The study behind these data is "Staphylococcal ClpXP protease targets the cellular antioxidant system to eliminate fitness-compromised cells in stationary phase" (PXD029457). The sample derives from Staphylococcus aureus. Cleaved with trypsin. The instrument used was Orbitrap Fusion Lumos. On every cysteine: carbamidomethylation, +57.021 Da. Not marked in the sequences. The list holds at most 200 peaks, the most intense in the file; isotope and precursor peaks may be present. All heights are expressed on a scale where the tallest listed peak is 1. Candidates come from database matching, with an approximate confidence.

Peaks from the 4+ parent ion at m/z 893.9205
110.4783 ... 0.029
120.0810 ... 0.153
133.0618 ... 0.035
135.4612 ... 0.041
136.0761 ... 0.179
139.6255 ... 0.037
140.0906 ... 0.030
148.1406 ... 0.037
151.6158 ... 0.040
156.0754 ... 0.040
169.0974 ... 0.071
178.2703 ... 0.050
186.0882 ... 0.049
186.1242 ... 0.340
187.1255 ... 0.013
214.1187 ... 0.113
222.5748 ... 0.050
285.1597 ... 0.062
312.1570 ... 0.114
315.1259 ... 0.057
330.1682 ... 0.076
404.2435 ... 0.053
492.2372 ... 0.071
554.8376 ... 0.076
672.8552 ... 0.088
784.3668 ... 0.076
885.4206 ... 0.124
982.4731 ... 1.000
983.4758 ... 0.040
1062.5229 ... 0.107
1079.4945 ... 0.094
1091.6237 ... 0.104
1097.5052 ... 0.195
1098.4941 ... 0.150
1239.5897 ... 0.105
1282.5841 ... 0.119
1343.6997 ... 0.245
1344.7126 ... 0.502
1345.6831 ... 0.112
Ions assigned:
y2++: 169.0974
y6: 784.3668
y7: 885.4206
y8: 982.4731
y9: 1097.5052
y11: 1282.5841
b2: 214.1187
b3: 285.1597
y9-H2O: 1079.4945
a2: 186.1242
int. NA: 186.0882
Imm-F: 120.0810
Imm-Y: 136.0761
a2 isotope: 187.1255
y8 isotope: 983.4758
Sequence: NVADQIGATTHVGNVLSSDTFYNADPTFNDAW(kyn)K, doubtful, 35%